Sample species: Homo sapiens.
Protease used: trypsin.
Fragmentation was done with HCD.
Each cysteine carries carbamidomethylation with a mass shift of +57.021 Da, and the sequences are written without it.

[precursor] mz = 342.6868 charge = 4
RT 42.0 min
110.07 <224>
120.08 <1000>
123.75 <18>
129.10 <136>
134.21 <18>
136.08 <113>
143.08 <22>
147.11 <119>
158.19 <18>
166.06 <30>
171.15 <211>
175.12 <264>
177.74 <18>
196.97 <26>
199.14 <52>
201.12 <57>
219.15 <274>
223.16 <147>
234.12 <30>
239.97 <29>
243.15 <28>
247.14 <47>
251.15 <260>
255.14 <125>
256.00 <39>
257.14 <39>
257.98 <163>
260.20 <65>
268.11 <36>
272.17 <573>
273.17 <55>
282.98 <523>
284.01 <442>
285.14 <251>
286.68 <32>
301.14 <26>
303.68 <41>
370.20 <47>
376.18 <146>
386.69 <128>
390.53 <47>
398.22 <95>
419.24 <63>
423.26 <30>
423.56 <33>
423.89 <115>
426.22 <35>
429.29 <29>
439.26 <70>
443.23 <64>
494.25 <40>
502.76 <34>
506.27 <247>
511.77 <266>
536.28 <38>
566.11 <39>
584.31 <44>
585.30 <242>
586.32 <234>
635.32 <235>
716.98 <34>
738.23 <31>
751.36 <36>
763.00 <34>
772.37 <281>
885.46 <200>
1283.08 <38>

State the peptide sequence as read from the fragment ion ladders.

The 4+ precursor at m/z 342.6868 corresponds to a neutral mass of 1366.718 Da.

Beginning at water plus a proton (19.018), read the y ions from the C-terminus:
y1 175.12: +156.10 = R
y2 272.17: +97.05 = P
y3 419.24: +147.07 = F
y4 506.27: +87.03 = S
y5 635.32: +129.05 = E
y6 772.37: +137.05 = H
y7 885.46: +113.09 = L/I
Between the last y ion and the whole peptide (MH+): 482.27 = an open gap

So far the sequence reads [482.27 Da]LHESFPR, with masses in place of the unread parts. Any L could be I.

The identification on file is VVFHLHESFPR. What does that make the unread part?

482.27: VVFH, 482.264 by calculation
Calculated mass 1366.715 Da; observed 1366.718 Da.

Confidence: 99%
Assigned peaks:
- 120.08: Imm-F
- 272.17: y2+
- 772.37: y6+
- 219.15: int(VF-CO)
- 511.77: y8++
- 175.12: y1+
- 251.15: int(HL)
- 285.14: int(FH)
- 506.27: y4+
- 585.30: y9++
- 635.32: y5+
- 110.07: Imm-H
- 171.15: a2+
- 885.46: y7+
- 223.16: int(HL-CO)
- 386.69: y6++
- 255.14: y2-NH3+
- 398.22: int(FHL)
- 443.23: y7++
- 419.24: y3+
- 199.14: b2+
- 247.14: int(VF)
- 390.53: y9+++
- 257.14: int(FH-CO)
- 502.76: y8-H2O++
- 423.56: y10+++